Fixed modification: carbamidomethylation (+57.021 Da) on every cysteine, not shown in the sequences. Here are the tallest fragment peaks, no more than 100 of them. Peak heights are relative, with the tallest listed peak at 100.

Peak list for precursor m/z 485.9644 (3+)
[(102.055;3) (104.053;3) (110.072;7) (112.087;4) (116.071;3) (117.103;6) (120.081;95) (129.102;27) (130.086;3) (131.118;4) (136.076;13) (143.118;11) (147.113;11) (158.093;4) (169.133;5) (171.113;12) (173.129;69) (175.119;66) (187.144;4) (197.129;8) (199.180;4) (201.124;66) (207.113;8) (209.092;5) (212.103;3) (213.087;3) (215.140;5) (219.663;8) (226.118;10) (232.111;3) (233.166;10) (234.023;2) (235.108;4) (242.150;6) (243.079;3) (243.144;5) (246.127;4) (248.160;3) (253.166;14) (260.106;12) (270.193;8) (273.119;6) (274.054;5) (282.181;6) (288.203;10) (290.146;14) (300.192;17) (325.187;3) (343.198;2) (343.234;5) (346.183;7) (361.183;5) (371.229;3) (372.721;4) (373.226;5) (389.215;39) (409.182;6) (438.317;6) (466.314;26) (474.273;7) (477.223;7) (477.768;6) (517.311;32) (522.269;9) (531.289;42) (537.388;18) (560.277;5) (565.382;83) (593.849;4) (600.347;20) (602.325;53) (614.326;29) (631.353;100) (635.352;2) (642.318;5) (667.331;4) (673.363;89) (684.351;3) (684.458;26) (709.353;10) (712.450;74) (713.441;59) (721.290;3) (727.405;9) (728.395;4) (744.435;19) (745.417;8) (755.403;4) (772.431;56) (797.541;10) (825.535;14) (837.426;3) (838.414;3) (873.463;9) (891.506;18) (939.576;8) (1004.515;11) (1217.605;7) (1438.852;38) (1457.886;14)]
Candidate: IRPVVFINKVDR (99%)
Mods: none; Chemical formula: C67H114N20O16; Monoisotopic mass: 1454.8722 Da; Mass error: -0.5 ppm; Cleavages seen: 9 of 11; Source protein: Elongation factor 2 (Tb10.70.2650, Q38BE4); Stretches of unproven order: I1-R2, P3-V4
Explained peaks:
175.119 → y1
290.146 → y2
389.215 → y3
517.311 → y4
631.353 → y5
744.435 → y6
372.721 → y6^2
891.506 → y7
593.849 → y10^2
270.193 → b2
466.314 → b4
565.382 → b5
712.450 → b6
825.535 → b7
939.576 → b8
158.093 → y1-17
273.119 → y2-17
614.326 → y5-17
727.405 → y6-17
253.166 → b2-17
438.317 → a4
537.388 → a5
684.458 → a6
797.541 → a7
169.133 → int(PV-28)
197.129 → int(PV)
243.144 → int(NK)
343.198 → int(KVD)
474.273 → int(VFIN)
112.087 → R-17 immonium
120.081 → F immonium

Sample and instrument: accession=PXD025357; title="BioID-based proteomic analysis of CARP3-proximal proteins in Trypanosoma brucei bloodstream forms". Biological source: Trypanosoma brucei. Sample conditions: material: cells; time: bloodstream form. The digesting enzyme was trypsin. MS instrument: Q Exactive. These are deconvoluted peaks, so an ion of higher charge, the precursor included, can appear at its 1+ m/z.